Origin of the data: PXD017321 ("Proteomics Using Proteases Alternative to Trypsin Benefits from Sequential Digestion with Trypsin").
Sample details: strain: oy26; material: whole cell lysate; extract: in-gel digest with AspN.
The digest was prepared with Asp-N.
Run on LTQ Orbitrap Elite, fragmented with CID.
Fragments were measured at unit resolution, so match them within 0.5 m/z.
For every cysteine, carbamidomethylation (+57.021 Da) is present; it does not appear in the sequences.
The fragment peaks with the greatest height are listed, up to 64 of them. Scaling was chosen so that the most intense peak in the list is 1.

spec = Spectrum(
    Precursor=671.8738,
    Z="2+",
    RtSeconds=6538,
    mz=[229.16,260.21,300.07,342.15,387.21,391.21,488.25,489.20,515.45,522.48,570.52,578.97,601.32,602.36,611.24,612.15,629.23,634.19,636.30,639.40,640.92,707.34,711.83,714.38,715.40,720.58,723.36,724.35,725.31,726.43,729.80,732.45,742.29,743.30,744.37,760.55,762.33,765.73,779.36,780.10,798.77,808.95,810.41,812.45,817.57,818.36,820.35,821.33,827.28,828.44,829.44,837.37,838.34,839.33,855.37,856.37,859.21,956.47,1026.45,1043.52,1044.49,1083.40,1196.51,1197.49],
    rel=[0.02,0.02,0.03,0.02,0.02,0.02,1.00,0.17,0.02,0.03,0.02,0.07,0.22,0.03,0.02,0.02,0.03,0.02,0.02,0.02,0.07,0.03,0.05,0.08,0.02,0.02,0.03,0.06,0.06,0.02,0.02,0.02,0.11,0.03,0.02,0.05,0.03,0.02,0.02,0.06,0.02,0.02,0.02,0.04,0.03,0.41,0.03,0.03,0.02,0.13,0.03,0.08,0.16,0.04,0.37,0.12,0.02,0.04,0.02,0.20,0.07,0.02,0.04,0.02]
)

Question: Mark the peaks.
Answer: [(260.21, "y2"), (300.07, "b3"), (391.21, "y3"), (488.25, "y4"), (489.20, "y4 iso1"), (601.32, "y5"), (602.36, "y5 iso1"), (611.24, "b6-H2O"), (612.15, "b6-NH3"), (629.23, "b6"), (714.38, "y6"), (715.40, "y6 iso1"), (724.35, "b7-H2O"), (725.31, "b7-NH3"), (726.43, "b7-NH3 iso1"), (742.29, "b7"), (743.30, "b7 iso1"), (828.44, "y7"), (829.44, "y7 iso1"), (837.37, "b8-H2O"), (838.34, "b8-NH3"), (839.33, "b8-NH3 iso1"), (855.37, "b8"), (856.37, "b8 iso1"), (956.47, "y8"), (1043.52, "y9"), (1044.49, "y9 iso1"), (1196.51, "b11"), (1197.49, "b11 iso1")]

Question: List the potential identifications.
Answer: DAISQNLLPMLK
Confidence: confident